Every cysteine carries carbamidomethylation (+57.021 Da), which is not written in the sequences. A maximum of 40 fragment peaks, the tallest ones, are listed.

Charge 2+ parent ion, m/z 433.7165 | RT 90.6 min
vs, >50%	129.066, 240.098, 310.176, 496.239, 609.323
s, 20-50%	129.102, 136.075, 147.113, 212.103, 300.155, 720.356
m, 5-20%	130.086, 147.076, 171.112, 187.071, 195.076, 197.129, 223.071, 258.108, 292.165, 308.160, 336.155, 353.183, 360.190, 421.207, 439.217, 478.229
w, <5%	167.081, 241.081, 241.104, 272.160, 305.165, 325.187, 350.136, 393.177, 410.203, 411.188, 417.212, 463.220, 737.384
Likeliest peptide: EQLGEYK
Estimated confidence: 99%
Runners-up: none close
Modified residues: none
Formula: C38H59N9O14
Theoretical neutral mass: 865.4181 Da
Share of listed intensity explained: 77%
Bond coverage: 6 of 6
From protein: Albumin (ALB, P02768)
Location: 420-426
Protein's organism: Homo sapiens
Termini: one end was not made by the enzyme
Residues the ladder does not order: none
Annotated peaks: y1-H2O = 129.102 | y1-NH3 = 130.086 | Imm-Y = 136.075 | y1 = 147.113 | int. LG = 171.112 | int. GE = 187.071 | b2-H2O = 240.098 | b2-NH3 = 241.081 | b2 = 258.108 | y2-H2O = 292.165 | int. LGE = 300.155 | y5^2 = 305.165 | y2 = 310.176 | int. GEY = 350.136 | b3-H2O = 353.183 | y6-H2O^2 = 360.190 | b4-H2O = 410.203 | b4-NH3 = 411.188 | y3-H2O = 421.207 | y3 = 439.217 | int. LGEY = 463.220 | y4-H2O = 478.229 | y4 = 496.239 | y5 = 609.323 | y6-NH3 = 720.356 | y6 = 737.384

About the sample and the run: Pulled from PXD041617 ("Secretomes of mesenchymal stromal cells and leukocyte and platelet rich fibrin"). Organism: Homo sapiens. The study compares the secreted proteome of human bone marrow mesenchymal stromal cells with that of leukocyte- and platelet-rich fibrin, an established growth-factor therapy, in the context of wound healing and regeneration. Conditioned media from three donors per group were analysed by label-free quantitative proteomics, with an additional pooled sample per group. Recorded for this sample: material: L-PRF conditioned medium; extract: conditioned medium, 3 kDa ultrafiltration. The digestion used trypsin. Fragmentation: HCD; instrument: LTQ Orbitrap Elite.